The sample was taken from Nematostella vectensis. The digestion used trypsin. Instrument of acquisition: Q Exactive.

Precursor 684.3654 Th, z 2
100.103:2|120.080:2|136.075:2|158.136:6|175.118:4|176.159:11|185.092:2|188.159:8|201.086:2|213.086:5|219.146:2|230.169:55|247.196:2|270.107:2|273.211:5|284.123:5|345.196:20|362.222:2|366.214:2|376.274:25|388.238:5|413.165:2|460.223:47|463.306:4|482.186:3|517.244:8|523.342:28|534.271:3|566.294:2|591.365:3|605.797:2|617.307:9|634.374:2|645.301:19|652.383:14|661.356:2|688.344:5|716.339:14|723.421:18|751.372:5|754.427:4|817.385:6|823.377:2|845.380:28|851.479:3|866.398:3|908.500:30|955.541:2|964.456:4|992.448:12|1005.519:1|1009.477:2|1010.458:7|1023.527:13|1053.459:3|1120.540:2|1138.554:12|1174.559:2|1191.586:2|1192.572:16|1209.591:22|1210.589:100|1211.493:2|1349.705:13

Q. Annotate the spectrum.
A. F immonium 120.080; internal AE 201.086; intact tag 230.169; b1 345.196; y1 376.274; b2 460.223; b3 517.244; y2 523.342; a4 617.307; y3-H2O 634.374; b4 645.301; y3 652.383; a5 688.344; b5 716.339; y4 723.421; a6 817.385; b6 845.380; y5 851.479; y6 908.500; a7 964.456; b7 992.448; y7-H2O 1005.519; y7 1023.527

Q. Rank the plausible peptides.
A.
  [+229.1629]-DDGQAEFK[+229.1629], 99%

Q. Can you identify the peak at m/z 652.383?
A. At m/z 652.383 the ion is y3, which denotes the last 3 residues (EFK), charge 1+.